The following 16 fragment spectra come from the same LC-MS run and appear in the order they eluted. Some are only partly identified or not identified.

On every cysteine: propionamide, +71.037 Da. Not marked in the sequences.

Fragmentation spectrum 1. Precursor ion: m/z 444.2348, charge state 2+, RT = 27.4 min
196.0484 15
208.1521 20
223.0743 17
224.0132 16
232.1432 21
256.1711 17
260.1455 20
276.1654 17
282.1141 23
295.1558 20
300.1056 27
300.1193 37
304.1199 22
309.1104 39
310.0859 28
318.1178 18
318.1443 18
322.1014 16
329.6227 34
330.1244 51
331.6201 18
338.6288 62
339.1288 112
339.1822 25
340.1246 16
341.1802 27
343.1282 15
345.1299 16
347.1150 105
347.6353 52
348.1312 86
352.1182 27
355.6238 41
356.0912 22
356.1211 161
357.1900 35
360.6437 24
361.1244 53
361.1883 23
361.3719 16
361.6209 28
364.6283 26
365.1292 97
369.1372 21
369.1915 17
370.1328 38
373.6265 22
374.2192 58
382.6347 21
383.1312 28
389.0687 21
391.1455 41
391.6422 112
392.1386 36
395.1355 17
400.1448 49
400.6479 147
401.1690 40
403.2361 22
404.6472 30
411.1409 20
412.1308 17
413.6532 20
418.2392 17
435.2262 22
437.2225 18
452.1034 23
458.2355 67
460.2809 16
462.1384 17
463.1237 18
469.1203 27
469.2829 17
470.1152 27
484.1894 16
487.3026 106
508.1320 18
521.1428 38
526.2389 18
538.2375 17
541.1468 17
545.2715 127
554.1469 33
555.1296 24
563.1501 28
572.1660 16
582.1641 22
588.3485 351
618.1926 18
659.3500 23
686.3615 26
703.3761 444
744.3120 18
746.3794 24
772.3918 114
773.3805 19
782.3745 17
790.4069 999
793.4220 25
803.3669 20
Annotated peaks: no assignments
What it could be: no reliable match

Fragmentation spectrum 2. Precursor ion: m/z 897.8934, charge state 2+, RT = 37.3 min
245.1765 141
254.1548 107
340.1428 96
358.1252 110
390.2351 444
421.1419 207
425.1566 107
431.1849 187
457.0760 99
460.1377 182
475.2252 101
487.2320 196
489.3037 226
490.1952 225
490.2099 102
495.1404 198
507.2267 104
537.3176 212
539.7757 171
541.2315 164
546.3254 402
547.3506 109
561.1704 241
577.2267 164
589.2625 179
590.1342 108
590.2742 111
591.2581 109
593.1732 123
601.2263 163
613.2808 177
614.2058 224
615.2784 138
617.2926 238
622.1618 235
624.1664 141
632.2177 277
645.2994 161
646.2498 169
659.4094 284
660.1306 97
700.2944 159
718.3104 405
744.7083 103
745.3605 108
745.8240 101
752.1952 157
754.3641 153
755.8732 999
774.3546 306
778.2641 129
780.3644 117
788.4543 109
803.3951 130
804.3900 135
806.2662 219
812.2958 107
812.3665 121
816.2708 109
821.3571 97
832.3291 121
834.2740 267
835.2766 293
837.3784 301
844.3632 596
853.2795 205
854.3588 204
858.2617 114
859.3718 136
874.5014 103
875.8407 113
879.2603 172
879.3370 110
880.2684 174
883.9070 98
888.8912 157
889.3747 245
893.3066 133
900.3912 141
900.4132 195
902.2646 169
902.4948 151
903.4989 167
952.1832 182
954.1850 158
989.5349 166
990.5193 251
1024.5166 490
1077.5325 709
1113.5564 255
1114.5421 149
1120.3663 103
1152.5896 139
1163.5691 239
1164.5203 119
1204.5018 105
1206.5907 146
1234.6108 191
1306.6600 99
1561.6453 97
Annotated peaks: no assignments
What it could be: no confident match

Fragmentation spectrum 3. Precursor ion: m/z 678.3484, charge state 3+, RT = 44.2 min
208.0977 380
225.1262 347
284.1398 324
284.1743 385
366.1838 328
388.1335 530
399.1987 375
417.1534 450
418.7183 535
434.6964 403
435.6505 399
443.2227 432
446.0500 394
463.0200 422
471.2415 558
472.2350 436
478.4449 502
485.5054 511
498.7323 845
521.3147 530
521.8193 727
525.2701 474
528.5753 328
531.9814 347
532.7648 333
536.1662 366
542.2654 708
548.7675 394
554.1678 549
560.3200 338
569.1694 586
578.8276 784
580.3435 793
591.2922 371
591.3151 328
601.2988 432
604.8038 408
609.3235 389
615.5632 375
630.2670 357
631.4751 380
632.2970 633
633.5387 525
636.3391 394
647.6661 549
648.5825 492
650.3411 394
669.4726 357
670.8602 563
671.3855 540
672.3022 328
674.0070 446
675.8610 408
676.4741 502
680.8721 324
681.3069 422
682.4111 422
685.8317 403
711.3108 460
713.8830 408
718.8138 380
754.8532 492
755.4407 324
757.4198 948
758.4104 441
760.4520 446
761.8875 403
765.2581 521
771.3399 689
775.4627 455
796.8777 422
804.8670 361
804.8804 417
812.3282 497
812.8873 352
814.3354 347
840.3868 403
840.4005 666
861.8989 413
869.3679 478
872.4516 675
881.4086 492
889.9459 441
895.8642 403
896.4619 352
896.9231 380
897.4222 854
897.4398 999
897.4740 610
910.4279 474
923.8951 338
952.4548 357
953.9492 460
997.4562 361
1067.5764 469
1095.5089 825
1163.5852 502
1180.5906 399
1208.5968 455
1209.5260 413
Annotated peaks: no assignments
What it could be: unknown

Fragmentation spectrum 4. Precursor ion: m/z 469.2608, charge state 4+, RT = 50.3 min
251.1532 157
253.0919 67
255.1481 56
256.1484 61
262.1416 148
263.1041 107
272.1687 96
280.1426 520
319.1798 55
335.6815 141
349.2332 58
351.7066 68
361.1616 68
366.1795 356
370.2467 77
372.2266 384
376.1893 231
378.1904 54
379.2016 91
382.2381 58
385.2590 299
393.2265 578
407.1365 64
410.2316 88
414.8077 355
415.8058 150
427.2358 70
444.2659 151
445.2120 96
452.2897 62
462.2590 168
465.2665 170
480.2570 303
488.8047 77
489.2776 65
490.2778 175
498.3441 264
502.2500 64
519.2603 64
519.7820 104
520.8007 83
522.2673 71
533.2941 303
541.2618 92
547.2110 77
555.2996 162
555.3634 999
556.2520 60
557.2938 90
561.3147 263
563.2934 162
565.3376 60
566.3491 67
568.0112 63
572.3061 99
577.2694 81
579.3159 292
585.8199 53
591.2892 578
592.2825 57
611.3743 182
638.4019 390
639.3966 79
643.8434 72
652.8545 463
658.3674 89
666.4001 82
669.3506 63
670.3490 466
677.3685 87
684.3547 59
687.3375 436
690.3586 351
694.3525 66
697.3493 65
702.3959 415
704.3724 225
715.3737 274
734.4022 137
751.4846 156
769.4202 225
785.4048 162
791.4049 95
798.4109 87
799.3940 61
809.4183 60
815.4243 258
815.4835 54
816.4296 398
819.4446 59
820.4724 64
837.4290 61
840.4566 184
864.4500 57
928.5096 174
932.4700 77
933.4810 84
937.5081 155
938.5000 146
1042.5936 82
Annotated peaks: no assignments
What it could be: unidentified
Several fragments fit a peptide of similar m/z: LHDPQLM(ox)GIIPR [z=3] - b3 366.1795, y3 385.2590, y5 555.3634, b5 591.2892, y6 702.3959, b6 704.3724, y7 815.4835

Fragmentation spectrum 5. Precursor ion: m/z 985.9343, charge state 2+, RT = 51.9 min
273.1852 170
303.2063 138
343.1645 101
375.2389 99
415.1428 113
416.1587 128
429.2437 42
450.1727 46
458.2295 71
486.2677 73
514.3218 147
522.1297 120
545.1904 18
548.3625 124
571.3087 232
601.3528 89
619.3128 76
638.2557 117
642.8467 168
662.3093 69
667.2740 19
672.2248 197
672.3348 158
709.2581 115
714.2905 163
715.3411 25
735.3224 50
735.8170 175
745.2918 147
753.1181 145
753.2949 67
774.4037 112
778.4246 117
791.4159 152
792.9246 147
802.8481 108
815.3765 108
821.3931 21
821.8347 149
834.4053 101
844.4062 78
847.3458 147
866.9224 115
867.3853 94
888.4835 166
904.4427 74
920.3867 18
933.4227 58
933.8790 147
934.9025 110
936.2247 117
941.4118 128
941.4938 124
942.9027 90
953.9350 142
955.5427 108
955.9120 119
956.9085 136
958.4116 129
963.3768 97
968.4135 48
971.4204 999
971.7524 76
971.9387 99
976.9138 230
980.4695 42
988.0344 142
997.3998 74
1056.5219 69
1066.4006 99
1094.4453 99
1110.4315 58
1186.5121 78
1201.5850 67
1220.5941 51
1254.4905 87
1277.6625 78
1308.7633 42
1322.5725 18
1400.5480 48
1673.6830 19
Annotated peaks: no assignments
What it could be: no reliable match

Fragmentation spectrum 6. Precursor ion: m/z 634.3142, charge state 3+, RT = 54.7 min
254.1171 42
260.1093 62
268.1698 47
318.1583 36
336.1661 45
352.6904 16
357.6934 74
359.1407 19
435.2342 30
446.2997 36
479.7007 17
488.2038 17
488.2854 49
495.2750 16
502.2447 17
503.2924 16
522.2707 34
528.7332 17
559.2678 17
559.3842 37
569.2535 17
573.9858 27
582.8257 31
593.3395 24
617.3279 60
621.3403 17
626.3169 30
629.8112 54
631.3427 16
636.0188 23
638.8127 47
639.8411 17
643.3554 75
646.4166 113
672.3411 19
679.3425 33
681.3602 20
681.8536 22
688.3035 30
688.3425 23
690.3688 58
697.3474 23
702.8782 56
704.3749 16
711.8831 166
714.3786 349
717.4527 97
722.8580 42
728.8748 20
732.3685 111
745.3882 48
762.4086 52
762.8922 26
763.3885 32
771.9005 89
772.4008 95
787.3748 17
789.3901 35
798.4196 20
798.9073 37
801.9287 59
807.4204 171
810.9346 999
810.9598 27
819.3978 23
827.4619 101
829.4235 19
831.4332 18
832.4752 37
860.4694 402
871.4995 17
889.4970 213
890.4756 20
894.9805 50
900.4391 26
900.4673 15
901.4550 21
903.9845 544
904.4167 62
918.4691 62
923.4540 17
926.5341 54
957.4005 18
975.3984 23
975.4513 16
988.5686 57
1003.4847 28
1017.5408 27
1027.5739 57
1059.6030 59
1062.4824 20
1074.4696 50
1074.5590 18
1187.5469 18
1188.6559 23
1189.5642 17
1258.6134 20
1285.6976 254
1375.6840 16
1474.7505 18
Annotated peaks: no assignments
What it could be: no peptide assigned

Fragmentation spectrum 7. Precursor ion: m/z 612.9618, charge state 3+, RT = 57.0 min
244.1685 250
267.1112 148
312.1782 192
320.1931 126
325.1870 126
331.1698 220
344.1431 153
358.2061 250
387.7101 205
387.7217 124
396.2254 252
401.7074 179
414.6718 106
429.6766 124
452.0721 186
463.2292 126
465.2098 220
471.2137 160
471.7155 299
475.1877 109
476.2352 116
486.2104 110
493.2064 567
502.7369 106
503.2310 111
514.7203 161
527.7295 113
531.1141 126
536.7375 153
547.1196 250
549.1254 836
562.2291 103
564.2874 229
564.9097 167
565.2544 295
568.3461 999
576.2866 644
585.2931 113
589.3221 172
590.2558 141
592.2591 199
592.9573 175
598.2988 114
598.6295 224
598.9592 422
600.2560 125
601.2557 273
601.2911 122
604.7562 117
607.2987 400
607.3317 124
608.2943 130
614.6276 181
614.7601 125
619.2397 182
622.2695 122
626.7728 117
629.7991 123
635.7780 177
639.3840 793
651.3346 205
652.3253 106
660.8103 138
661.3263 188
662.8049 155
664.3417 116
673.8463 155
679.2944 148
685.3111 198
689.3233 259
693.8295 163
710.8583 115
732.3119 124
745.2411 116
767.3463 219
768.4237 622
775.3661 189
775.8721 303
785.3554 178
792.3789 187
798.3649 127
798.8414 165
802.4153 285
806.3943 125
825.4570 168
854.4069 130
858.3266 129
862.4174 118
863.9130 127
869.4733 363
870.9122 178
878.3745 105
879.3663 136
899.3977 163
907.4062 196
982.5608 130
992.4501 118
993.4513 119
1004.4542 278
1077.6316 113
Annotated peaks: no assignments
What it could be: unidentified

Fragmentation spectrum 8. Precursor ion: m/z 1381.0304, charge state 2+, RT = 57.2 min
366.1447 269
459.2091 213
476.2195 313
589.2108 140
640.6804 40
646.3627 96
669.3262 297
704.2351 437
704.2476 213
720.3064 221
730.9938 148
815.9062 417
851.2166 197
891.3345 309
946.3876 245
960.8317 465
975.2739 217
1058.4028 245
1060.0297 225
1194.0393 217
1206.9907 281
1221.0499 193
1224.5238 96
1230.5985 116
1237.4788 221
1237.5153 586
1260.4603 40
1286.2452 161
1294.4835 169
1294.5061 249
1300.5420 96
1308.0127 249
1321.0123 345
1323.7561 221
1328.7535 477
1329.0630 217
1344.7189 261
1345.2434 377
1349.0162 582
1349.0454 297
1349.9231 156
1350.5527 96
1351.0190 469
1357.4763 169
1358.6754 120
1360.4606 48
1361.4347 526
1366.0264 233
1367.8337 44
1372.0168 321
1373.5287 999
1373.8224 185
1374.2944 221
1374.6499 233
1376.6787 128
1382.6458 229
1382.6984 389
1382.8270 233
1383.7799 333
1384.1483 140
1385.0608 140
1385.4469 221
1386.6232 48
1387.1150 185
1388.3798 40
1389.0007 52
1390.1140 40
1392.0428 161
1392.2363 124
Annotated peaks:
ion	m/z
y3	476.2195
b4	589.2108
b5	704.2351
y5	720.3064
y7	946.3876
y20²⁺	1294.5061
b11-NH3	1360.4606
precursor-H2O²⁺	1372.0168
What it could be:
1. (ac)-MDHYDSQQTNDYM(ox)QPEEDWDR (0.30)

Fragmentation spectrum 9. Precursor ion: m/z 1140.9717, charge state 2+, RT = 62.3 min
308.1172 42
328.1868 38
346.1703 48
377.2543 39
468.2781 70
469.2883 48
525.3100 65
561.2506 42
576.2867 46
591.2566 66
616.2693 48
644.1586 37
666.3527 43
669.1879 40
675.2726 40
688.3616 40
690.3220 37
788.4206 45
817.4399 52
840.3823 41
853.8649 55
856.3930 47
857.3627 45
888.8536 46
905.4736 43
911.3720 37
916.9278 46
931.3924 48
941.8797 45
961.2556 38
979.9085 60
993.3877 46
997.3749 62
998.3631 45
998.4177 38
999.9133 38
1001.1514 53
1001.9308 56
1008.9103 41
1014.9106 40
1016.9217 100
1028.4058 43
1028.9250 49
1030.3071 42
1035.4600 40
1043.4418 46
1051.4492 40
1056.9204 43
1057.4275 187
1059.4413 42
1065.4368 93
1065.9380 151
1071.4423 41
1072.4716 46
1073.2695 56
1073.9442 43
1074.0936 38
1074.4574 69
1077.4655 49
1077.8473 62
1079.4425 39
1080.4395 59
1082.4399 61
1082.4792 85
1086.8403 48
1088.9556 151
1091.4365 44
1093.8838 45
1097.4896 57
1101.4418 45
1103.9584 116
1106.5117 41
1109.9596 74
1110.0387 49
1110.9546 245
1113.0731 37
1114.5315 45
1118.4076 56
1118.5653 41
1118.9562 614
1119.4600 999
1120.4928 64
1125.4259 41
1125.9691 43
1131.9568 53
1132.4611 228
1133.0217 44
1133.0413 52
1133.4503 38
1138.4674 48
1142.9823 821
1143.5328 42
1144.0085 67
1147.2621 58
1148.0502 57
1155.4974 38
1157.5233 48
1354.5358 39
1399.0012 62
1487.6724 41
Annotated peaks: no assignments
What it could be: none found

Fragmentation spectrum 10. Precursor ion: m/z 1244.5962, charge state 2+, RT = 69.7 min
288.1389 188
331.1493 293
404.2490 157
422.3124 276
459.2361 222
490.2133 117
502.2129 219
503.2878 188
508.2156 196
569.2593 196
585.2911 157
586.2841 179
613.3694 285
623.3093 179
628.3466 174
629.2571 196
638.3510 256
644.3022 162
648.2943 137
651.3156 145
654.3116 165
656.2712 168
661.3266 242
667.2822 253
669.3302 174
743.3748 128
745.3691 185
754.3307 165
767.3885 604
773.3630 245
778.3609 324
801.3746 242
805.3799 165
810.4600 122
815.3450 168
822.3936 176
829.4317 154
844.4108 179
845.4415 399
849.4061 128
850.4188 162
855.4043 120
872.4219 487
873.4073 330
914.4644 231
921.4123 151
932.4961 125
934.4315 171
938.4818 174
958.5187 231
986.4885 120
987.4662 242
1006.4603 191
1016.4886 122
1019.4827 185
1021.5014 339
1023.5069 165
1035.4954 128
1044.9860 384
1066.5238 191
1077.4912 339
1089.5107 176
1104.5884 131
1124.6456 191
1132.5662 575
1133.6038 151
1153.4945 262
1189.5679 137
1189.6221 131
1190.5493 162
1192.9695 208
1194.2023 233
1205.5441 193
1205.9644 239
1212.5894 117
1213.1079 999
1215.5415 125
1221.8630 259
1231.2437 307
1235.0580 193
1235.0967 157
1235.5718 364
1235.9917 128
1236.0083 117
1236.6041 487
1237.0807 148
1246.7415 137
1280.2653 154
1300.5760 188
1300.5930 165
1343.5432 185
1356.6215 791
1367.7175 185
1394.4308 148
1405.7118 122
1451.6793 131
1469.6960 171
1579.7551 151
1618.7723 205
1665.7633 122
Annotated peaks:
ion	m/z
b2	288.1389
b6-H2O	656.2712
b7	773.3630
y7	778.3609
y8	849.4061
b8	872.4219
y9	986.4885
b9	1019.4827
b10	1132.5662
precursor-CH4SO²⁺	1212.5894
precursor-H2O²⁺	1235.5718
y13	1356.6215
y14-CH4SO	1405.7118
y14-H2O	1451.6793
y14	1469.6960
What it could be:
1. CLAAEDVVFIGPDTHAIQAM(ox)GDK (0.90)
Mods: oxidation on M20
Theoretical neutral mass: 2487.1774 Da
Matched intensity: 19%
Cleavages seen: 8 of 22
Protein match: Propionyl-CoA carboxylase alpha chain, mitochondrial (PCCA, P05165)
Position in protein: 155-177
Residues whose order the peaks leave open: C1-L2, A3-V7, G11-T14, I17-K23

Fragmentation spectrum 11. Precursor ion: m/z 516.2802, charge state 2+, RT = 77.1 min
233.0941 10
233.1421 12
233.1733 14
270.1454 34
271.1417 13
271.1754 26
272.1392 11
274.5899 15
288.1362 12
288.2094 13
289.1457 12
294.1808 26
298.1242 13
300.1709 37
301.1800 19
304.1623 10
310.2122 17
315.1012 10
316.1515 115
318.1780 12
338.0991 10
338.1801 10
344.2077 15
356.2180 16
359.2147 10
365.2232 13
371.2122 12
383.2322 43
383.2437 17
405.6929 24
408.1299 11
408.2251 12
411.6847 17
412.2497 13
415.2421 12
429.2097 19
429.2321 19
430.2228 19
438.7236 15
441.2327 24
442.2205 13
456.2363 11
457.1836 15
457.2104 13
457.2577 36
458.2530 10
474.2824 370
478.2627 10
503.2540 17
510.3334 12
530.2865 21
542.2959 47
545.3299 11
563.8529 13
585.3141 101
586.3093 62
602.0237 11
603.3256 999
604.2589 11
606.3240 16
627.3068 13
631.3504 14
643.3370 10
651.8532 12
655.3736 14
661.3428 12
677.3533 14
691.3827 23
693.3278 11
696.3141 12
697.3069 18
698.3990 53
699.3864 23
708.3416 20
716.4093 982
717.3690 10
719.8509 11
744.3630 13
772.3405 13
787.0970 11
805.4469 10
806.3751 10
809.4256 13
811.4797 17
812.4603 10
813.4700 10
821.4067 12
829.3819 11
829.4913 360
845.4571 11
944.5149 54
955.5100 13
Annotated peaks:
ion	m/z
y2	338.1801
b4	429.2321
y4-H2O	585.3141
y4-NH3	586.3093
y4	603.3256
b6-NH3	677.3533
y5-NH3	699.3864
y5	716.4093
y6-NH3	812.4603
y6-NH3+i	813.4700
y6	829.4913
y7	944.5149
What it could be:
1. SDLIKHYR (0.80)

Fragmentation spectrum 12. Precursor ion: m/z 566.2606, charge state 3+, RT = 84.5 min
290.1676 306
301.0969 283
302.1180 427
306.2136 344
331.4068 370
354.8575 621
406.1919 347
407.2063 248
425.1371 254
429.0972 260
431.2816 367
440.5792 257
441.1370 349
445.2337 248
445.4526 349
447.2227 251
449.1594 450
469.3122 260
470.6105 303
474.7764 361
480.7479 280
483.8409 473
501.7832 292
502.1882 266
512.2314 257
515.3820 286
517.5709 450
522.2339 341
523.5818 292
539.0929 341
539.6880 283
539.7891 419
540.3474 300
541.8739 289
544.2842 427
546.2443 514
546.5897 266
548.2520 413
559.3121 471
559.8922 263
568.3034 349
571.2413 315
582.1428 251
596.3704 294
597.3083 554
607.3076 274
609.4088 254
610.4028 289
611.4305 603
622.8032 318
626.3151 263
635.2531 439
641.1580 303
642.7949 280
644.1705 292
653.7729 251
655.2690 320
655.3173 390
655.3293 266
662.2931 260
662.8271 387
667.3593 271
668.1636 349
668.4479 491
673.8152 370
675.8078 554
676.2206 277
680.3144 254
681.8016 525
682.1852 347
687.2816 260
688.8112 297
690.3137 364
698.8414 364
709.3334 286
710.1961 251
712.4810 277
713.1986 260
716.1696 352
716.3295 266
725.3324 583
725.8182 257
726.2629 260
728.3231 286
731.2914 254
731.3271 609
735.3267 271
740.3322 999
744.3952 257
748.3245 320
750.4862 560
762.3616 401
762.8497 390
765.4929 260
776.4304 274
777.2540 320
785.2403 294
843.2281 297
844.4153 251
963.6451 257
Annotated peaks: no assignments
What it could be: none found

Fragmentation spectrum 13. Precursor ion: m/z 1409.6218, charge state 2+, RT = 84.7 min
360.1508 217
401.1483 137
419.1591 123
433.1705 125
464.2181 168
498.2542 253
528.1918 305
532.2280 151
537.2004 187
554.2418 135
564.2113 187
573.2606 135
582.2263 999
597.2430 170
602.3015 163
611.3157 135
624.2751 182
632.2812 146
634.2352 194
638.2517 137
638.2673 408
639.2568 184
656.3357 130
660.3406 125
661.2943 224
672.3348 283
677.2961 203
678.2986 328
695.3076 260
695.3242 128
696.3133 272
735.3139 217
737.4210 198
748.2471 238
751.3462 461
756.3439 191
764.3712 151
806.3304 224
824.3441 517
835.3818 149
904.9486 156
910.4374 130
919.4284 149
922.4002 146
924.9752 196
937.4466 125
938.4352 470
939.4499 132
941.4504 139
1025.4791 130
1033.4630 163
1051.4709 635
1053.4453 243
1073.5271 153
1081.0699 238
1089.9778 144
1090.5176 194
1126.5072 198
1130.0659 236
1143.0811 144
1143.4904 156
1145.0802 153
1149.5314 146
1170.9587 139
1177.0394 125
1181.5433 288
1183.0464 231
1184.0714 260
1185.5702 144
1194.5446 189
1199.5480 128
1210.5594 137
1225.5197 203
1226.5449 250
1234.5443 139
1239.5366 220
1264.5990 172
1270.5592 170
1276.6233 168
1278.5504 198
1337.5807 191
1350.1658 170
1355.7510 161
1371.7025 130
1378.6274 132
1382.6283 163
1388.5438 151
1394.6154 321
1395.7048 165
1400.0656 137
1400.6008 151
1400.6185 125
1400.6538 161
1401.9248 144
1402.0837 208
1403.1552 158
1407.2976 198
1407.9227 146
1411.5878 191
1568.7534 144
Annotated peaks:
ion	m/z
int. DATM	419.1591
b4-H2O	433.1705
y4	464.2181
b5-H2O	564.2113
b5	582.2263
y5	638.2673
b6-H2O	677.2961
b6	695.3076
y6	751.3462
b7-H2O	806.3304
b7	824.3441
b8-H2O	919.4284
b8	937.4466
b9-H2O	1033.4630
b9	1051.4709
y19-H2O²⁺	1053.4453
y22-NH3²⁺	1226.5449
y23²⁺	1270.5592
b11-NH3	1278.5504
b12	1394.6154
precursor-H2O²⁺	1400.6185
What it could be:
1. YDATMIEINPM(ox)VEDSDGAVLCMDAK (0.90)
Mods: oxidation on M11
Theoretical neutral mass: 2817.2217 Da
Matched intensity: 30%
Cleavages seen: 10 of 24
Protein match: Succinate--CoA ligase [ADP-forming] subunit beta, mitochondrial (SUCLA2, Q9P2R7)
Position in protein: 250-274
Residues whose order the peaks leave open: Y1-D2, A3-M5, P10-V12, E13-V19, M22-K25

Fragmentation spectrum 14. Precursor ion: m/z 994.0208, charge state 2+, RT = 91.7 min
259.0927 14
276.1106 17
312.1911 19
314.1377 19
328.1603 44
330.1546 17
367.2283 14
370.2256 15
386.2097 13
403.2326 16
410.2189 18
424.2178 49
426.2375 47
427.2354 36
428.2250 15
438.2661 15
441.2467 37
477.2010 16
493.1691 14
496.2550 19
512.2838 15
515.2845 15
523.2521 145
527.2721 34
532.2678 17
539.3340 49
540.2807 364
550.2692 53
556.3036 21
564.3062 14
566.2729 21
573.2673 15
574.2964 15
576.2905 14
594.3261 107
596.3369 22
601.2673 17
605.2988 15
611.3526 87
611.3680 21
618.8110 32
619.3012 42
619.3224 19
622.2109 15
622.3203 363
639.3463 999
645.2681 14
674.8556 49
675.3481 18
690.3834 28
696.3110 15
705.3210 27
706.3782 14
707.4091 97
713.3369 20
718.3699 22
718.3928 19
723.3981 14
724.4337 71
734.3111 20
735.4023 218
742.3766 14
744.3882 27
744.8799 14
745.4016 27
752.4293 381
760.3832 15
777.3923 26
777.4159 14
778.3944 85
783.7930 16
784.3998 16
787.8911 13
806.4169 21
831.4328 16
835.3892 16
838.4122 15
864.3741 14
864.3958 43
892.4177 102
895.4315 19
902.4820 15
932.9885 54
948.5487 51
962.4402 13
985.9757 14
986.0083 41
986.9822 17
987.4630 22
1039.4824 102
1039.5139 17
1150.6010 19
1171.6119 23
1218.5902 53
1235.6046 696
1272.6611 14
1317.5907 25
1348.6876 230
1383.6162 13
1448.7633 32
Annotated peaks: no assignments
What it could be: not identified

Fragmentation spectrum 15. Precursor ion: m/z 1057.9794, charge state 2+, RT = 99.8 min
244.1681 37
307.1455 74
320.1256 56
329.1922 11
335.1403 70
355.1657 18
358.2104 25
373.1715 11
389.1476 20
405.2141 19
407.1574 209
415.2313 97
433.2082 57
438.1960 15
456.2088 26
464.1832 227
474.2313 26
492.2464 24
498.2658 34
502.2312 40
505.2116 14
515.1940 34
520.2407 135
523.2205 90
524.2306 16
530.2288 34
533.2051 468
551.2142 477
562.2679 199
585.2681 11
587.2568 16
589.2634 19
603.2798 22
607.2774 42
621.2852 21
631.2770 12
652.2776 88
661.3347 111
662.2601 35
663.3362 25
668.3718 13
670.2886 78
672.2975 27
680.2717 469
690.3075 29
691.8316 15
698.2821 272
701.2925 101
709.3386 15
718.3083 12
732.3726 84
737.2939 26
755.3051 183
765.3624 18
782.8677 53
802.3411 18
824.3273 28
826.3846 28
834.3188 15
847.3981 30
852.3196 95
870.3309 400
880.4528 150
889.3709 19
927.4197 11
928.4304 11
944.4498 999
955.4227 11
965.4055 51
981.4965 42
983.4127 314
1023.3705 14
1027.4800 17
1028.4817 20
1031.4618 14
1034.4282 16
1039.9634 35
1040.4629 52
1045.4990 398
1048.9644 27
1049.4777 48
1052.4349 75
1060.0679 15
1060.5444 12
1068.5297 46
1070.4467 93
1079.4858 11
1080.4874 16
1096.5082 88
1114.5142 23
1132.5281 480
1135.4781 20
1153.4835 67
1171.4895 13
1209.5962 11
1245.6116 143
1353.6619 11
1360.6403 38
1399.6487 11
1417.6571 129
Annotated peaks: no assignments
What it could be: unidentified

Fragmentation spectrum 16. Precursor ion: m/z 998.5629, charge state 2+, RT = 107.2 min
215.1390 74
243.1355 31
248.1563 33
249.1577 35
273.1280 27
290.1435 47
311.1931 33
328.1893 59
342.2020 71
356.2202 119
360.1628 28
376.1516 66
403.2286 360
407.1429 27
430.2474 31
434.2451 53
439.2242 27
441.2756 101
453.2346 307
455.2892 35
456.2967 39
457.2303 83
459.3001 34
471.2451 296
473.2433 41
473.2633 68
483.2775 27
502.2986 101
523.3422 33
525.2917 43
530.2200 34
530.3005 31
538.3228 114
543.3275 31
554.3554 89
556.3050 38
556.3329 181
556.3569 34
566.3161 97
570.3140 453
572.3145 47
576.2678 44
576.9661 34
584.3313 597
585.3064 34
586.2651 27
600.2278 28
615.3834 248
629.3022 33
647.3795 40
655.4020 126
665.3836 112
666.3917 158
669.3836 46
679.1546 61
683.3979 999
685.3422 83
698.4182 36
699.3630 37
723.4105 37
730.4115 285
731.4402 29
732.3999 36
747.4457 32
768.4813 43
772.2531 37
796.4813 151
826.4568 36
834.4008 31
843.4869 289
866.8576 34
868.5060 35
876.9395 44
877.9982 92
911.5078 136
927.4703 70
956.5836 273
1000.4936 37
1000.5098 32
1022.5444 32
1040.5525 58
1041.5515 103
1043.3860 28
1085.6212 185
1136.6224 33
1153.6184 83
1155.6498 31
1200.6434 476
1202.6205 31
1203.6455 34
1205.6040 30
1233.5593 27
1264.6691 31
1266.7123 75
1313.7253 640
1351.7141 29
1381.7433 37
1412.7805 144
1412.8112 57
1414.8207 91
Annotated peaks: no assignments
What it could be: unidentified

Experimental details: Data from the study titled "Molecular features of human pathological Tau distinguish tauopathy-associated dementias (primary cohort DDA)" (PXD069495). The sample material stems from Homo sapiens. Protease used: trypsin. Note that the instrument was timsTOF Pro.